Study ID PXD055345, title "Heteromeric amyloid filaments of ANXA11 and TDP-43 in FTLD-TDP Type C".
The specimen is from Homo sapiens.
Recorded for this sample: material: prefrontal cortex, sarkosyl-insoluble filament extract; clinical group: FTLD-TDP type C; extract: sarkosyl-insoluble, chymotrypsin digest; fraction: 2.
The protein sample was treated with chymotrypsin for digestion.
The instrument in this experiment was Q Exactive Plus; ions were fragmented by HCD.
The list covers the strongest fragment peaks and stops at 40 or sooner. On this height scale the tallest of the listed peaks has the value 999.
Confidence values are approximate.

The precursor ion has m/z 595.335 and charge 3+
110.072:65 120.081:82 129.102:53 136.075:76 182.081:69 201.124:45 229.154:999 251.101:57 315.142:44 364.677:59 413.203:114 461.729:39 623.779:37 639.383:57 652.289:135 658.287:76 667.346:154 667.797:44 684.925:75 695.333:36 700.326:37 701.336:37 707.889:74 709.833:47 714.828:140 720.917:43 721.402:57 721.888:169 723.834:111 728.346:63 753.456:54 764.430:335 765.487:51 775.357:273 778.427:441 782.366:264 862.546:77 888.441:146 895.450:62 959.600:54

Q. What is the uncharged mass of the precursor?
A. The expression (m/z − 1.00728) × 3 evaluates to 1782.983 Da.

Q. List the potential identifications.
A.
1. DYHGRVPPPPRAVIPL, 0.99

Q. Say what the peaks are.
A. 110.072 [imm. H]; 136.075 [imm. Y]; 229.154 [y2]; 251.101 [a2]; 315.142 [b5^2+]; 364.677 [b6^2+]; 413.203 [b7^2+]; 461.729 [b8^2+]; 684.925 [y13^2+]; 721.888 [b13^2+]; 728.346 [b6]; 753.456 [y14^2+]; 778.427 [b14^2+]; 862.546 [y8]; 959.600 [y9]

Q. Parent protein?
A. RNA-binding Raly-like protein (RALYL, Q86SE5), residues 141 to 156.

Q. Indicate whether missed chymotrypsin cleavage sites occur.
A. Yes; the enzyme missed 1, after Y2.

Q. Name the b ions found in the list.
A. b5, b6, b7, b8, b13 and b14.